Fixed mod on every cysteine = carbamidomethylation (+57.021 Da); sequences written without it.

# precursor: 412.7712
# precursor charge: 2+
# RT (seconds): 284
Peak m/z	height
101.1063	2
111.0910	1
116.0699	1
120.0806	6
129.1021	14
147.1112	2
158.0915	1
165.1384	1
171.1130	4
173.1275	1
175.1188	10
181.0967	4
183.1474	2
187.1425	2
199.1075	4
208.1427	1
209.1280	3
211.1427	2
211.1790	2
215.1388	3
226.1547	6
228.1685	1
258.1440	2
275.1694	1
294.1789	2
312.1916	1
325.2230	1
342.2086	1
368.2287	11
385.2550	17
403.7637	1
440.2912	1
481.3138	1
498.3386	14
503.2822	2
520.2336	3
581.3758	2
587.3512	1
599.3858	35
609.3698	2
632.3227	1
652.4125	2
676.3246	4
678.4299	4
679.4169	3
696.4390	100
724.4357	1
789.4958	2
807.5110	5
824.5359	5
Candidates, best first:
#1 KPTLPLR 0.85
#2 KPTIPIR 0.15
Mods: none
Theoretical neutral mass: 823.5280 Da
Mass error: -0.2 ppm
Matched intensity: 80%
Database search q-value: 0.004
Measured neutral mass: 823.528 Da
Residues whose order the peaks leave open: P5-L6
Peak annotations for the leading candidate: 101.11: a1 | 158.09: y1-NH3 | 171.11: internal PT-CO | 175.12: y1 | 181.10: internal PT-H2O | 183.15: internal LP-CO | 187.14: internal TL-CO | 199.11: internal PT | 208.14: b2-H2O | 209.13: b2-NH3 | 211.14: internal LP | 215.14: internal TL | 226.15: b2 | 294.18: internal PTL-H2O | 312.19: internal PTL | 368.23: y3-NH3 | 385.26: y3 | 403.76: p-H2O 2+ | 481.31: y4-NH3 | 498.34: y4 | 581.38: y5-H2O | 599.39: y5 | 678.43: y6-H2O | 679.42: y6-NH3 | 696.44: y6 | 824.54: p

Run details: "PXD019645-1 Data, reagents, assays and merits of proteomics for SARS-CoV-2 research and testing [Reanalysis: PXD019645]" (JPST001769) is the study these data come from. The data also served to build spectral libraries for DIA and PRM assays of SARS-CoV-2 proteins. Digestion of the proteins employed trypsin. MS/MS acquired on Orbitrap Fusion Lumos.